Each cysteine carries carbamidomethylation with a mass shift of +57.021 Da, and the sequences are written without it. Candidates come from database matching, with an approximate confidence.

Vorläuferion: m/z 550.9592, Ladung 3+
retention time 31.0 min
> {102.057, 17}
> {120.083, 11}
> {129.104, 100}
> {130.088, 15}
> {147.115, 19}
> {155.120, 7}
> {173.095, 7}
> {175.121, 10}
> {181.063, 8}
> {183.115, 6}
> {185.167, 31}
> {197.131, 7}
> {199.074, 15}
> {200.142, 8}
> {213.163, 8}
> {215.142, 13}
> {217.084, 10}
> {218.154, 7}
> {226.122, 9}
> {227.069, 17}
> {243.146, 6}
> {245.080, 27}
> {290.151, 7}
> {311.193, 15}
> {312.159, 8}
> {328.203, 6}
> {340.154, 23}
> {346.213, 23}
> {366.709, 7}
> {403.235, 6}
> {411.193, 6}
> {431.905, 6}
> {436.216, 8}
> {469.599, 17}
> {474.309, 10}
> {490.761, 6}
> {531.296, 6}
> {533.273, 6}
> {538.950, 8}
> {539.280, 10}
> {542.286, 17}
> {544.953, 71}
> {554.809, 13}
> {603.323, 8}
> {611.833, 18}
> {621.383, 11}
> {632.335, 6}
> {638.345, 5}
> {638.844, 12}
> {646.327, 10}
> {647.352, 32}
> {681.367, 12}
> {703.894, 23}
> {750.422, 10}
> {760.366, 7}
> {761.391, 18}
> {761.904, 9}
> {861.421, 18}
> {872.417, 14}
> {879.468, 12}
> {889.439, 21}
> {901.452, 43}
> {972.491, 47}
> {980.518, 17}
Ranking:
1. EDLANKTEEFKGAAK - almost certain
Elemental formula: C71H115N19O26
Theoretical neutral mass: 1649.8261 Da
Mass error: +18.0 ppm
Explained intensity: 59%
Bond coverage: 12 of 14
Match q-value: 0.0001
Protein's organism: Carnobacterium maltaromaticum
Precursor neutral mass: 1649.856 Da
Residues the ladder does not order: E1-D2, G12-A13
Fragment annotation: y1 = 147.115 | y2 = 218.154 | y4 = 346.213 | y5 = 474.309 | y6 = 621.383 | y6 2+ = 311.193 | y7 = 750.422 | y8 = 879.468 | y9 = 980.518 | y9 2+ = 490.761 | y10 2+ = 554.809 | y11 2+ = 611.833 | y12 2+ = 647.352 | y12 3+ = 431.905 | y13 2+ = 703.894 | y13 3+ = 469.599 | b2 = 245.080 | y1-H2O = 129.104 | y1-NH3 = 130.088 | y2-H2O = 200.142 | y4-H2O = 328.203 | y7-H2O 2+ = 366.709 | y11-NH3 2+ = 603.323 | y12-H2O 2+ = 638.345 | y12-NH3 2+ = 638.844 | b2-H2O = 227.069 | b3-H2O = 340.154 | b4-H2O = 411.193 | a1 = 102.057 | a2 = 217.084 | precursor-H2O 3+ = 544.953 | internal-NK = 243.146 | imm. F = 120.083

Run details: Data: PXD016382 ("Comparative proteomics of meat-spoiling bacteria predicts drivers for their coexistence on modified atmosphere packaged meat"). Recorded for this sample: material: bacterial cells; medium: meat simulation medium; time: exponential growth phase. The proteins underwent trypsin digestion. MS/MS on Q Exactive HF-X, fragmentation by HCD.